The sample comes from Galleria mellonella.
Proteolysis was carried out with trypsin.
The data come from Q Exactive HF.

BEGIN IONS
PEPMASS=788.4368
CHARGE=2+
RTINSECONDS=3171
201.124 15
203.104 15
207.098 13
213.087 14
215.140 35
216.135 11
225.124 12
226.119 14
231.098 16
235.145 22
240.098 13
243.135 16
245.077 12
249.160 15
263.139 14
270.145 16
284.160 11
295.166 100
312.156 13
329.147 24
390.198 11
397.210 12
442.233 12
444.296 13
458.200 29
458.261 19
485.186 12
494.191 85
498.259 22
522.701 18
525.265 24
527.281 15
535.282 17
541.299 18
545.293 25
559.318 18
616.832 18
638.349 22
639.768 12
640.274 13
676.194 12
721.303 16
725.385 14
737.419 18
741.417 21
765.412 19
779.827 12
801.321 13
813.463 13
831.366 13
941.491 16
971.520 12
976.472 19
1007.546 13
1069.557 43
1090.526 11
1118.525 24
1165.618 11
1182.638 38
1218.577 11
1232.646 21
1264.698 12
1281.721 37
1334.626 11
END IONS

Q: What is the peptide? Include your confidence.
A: SKELSPVAEQLVYL
Match confidence: high

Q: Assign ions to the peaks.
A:
216.135  b2
284.160  internal-SPV
295.166  y2
329.147  internal-AEQ
397.210  internal-PVAE
442.233  internal-AEQL
458.261  b4
525.265  internal-PVAEQ
527.281  b5-18
535.282  b10^2
545.293  b5
638.349  internal-PVAEQL
741.417  b7
941.491  b9
1069.557  b10
1165.618  b11-17
1182.638  b11
1281.721  b12